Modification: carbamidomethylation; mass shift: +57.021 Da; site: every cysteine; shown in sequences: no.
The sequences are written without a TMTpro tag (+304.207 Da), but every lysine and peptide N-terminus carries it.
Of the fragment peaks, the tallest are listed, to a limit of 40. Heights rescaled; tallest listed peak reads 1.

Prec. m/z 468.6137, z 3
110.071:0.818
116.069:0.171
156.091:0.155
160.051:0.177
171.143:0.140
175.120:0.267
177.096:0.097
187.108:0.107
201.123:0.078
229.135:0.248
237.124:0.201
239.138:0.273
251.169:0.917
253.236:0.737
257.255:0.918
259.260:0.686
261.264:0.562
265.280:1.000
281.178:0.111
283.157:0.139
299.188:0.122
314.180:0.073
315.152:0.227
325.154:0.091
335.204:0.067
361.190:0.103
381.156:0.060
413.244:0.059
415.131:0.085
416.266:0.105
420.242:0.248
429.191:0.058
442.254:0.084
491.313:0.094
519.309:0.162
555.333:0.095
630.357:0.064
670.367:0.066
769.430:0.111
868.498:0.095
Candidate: DVVVDIQRR
Certainty: good
PTMs: only the fixed ones
Calculated monoisotopic mass: 1402.8217 Da
Precursor error: -1.7 ppm
Bond coverage: 3 of 8
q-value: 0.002
Precursor neutral mass: 1402.819 Da
Residues the ladder does not order: V3-R8
Marked peaks:
  175.120 y_1
  420.242 b_1
  519.309 b_2
  442.254 y_3-NH3
  555.333 y_4-NH3
  670.367 y_5-NH3
  769.430 y_6-NH3
  868.498 y_7-NH3
  491.313 a_2

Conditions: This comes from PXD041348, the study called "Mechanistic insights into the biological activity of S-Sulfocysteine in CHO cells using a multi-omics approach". Source species: Cricetulus griseus. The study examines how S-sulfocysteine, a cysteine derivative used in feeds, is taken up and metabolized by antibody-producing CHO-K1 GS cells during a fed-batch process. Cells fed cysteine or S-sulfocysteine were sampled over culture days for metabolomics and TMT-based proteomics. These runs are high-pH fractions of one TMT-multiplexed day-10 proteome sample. The sample: run type: fraction series; strain: CHO-K1 GS; material: cells; extract: tryptic peptides, high pH reversed-phase fraction; fraction: fraction 2. Protein cleavage by trypsin. Measurements were performed with timsTOF Pro as the instrument.